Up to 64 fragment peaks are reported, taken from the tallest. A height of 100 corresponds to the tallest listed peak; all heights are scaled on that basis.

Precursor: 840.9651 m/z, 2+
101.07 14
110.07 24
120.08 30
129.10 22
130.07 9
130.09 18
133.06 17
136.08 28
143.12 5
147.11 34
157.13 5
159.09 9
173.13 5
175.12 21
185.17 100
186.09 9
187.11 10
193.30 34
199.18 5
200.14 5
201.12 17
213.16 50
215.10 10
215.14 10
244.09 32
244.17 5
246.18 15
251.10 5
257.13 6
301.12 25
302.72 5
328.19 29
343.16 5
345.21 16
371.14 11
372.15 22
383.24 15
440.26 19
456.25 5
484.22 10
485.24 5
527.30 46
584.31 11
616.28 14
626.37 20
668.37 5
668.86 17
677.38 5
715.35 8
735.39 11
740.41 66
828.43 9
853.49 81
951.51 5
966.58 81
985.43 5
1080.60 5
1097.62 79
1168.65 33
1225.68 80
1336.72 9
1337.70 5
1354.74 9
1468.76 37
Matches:
1. LVDQGAMLLNVSGHVK (99%)
Chemical formula: C73H125N21O22S; Monoisotopic mass: 1679.9029 Da; Mass error: +7.6 ppm; Bonds covered: 14 of 15; Protein: Protein-glutamine gamma-glutamyltransferase K (TGM1, P22735); Observed mass: 1679.916 Da
Peak labels:
101.07 14 immonium Q
110.07 24 immonium H
120.08 30 n/a
129.10 22 y1-H2O
130.07 9 n/a
130.09 18 y1-NH3
133.06 17 n/a
136.08 28 n/a
143.12 5 n/a
147.11 34 y1
157.13 5 n/a
159.09 9 n/a
173.13 5 n/a
175.12 21 n/a
185.17 100 a2
186.09 9 int(QG)
187.11 10 int(VS)
193.30 34 n/a
199.18 5 n/a
200.14 5 n/a
201.12 17 n/a
213.16 50 b2
215.10 10 int(VD)
215.14 10 n/a
244.09 32 int(DQ)
244.17 5 n/a
246.18 15 y2
251.10 5 n/a
257.13 6 int(QGA)
301.12 25 int(DQG)
302.72 5 n/a
328.19 29 b3
343.16 5 int(VDQ)
345.21 16 n/a
371.14 11 n/a
372.15 22 int(DQGA)
383.24 15 y3
440.26 19 y4
456.25 5 b4
484.22 10 n/a
485.24 5 n/a
527.30 46 y5
584.31 11 b6
616.28 14 n/a
626.37 20 y6
668.37 5 y13-H2O^2
668.86 17 y13-NH3^2
677.38 5 y13^2
715.35 8 b7
735.39 11 n/a
740.41 66 y7
828.43 9 b8
853.49 81 y8
951.51 5 n/a
966.58 81 y9
985.43 5 n/a
1080.60 5 y10-NH3
1097.62 79 y10
1168.65 33 y11
1225.68 80 y12
1336.72 9 y13-NH3
1337.70 5 n/a
1354.74 9 n/a
1468.76 37 y14

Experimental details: This sample is of Homo sapiens origin. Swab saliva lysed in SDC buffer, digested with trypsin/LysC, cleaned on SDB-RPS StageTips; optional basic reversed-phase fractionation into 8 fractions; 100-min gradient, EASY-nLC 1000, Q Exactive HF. Conditions of this sample: material: saliva; clinical group: healthy; fraction: 8. Fragmentation mode: HCD.